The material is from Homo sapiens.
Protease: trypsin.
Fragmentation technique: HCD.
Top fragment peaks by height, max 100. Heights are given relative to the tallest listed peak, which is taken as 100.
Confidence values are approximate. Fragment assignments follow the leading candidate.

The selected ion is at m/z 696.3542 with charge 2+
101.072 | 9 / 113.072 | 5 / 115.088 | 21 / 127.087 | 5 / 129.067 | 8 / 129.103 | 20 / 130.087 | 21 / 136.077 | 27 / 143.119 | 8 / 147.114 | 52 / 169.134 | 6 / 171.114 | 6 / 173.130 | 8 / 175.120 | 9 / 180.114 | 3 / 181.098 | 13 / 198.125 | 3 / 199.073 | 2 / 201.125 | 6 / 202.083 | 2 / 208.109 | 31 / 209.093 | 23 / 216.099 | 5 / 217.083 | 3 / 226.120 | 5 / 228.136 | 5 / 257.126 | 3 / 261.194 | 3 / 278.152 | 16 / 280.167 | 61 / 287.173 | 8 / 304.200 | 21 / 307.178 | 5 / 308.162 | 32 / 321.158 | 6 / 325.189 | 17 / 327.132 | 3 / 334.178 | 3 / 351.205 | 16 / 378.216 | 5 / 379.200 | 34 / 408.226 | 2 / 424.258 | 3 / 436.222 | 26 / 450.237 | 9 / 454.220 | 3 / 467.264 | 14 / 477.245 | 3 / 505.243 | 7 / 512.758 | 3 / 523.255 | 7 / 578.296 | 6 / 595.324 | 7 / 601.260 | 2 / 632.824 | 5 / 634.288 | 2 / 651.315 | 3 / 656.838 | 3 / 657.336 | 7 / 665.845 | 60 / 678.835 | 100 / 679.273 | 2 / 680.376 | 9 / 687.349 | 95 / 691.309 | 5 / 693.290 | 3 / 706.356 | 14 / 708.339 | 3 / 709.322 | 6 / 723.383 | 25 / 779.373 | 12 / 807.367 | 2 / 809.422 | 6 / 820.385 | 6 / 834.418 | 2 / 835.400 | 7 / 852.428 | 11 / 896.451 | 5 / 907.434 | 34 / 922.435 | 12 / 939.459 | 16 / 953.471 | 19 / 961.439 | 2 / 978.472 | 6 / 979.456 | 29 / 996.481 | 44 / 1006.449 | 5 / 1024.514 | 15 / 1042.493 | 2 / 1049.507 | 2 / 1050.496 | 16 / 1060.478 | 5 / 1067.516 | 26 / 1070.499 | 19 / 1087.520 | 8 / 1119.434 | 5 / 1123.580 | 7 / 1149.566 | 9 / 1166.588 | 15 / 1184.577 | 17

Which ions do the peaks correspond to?
687.349 = parent-H2O^2, 147.114 = y(1), 996.481 = y(9), 907.434 = b(10)-H2O, 379.200 = b(4)-NH3, 308.162 = b(3)-NH3, 208.109 = b(2)-H2O, 979.456 = y(9)-NH3, 136.077 = imm Y, 1067.516 = y(10), 436.222 = b(5)-NH3, 723.383 = y(6), 209.093 = b(2)-NH3, 304.200 = y(2), 130.087 = y(1)-NH3, 129.103 = y(1)-H2O, 1070.499 = b(11)-H2O, 325.189 = b(3), 939.459 = y(8), 1050.496 = y(10)-NH3, 1166.588 = y(11), 706.356 = y(6)-NH3, 467.264 = y(3), 922.435 = y(8)-NH3, 779.373 = b(9)-H2O, 852.428 = y(7), 450.237 = y(3)-NH3, 101.072 = a(1), 1149.566 = y(11)-NH3, 287.173 = y(2)-NH3, 129.067 = int. AG, 143.119 = int. VA-CO, 835.400 = y(7)-NH3, 595.324 = y(4), 523.255 = b(6)-NH3, 578.296 = y(4)-NH3, 321.158 = int. YR(cit), 171.114 = int. VA, 978.472 = y(9)-H2O, 709.322 = b(8)-NH3, 378.216 = b(4)-H2O, 307.178 = b(3)-H2O, 216.099 = int. AGS, 226.120 = b(2), 228.136 = int. VAG, 257.126 = int. GAQ, 708.339 = b(8)-H2O, 198.125 = a(2), 651.315 = b(7)-H2O, 217.083 = int. SE, 199.073 = int. SE-H2O, 834.418 = y(7)-H2O, 1049.507 = y(10)-H2O

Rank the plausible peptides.
QPVAGSEGAQYR(cit)K (0.99)

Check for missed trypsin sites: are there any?
None.

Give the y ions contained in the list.
y1, y2, y3, y4, y6, y7, y8, y9, y10 and y11.

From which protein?
Testin (TES, Q9UGI8), residues 135 to 147.

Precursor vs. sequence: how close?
+7.0 ppm, based on a calculated m/z of 696.3493.